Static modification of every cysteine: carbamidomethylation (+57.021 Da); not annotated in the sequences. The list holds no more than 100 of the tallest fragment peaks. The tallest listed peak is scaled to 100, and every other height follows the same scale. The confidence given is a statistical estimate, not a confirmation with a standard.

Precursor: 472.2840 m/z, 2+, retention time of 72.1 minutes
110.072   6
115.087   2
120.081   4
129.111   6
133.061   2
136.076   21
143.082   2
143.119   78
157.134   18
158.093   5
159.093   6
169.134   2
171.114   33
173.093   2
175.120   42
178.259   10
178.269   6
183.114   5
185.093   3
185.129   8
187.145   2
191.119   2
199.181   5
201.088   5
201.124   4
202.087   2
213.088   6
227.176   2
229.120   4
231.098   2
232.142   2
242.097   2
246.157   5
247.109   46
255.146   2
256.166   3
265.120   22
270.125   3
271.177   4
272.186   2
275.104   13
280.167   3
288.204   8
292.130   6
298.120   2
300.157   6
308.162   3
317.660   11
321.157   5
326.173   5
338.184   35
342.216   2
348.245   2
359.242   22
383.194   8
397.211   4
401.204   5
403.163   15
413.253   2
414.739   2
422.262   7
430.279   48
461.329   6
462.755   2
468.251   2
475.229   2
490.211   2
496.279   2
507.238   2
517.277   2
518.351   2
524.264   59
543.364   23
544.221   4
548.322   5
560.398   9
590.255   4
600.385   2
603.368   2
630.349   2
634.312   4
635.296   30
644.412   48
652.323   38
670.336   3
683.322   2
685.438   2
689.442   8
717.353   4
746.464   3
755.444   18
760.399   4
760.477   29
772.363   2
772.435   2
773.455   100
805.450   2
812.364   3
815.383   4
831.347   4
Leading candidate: AVETIAAIR
ID confidence: 0.99
Modified residues: none | Calculated monoisotopic mass: 942.5498 Da | Explained intensity: 48% | Bond coverage: 7 of 8 | Measured neutral mass: 942.553 Da | Order not fixed by the main ion series: A1-V2
Fragment ions: int. AA-28 at 115.087; int. AA at 143.082; a_2 at 143.119; int. IA-28 at 157.134; y_1-17 at 158.093; b_2 at 171.114; y_1 at 175.120; int. IA at 185.129; int. VE-28 at 201.124; int. ET-18 at 213.088; int. VE at 229.120; int. ET at 231.098; int. IAA at 256.166; y_2-17 at 271.177; y_5(2+) at 272.186; y_2 at 288.204; b_3 at 300.157; y_3-17 at 342.216; y_3 at 359.242; b_4-18 at 383.194; b_4 at 401.204; y_4-17 at 413.253; y_4 at 430.279; b_5-18 at 496.279; y_5 at 543.364; y_6 at 644.412; y_7-18 at 755.444; y_7 at 773.455

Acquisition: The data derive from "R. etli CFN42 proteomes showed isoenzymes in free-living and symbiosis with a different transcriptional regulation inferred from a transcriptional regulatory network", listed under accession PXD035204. The biological material was derived from Rhizobium etli CFN 42. Proteolytic enzyme: trypsin. The spectra come from LTQ, and fragmentation was by HCD.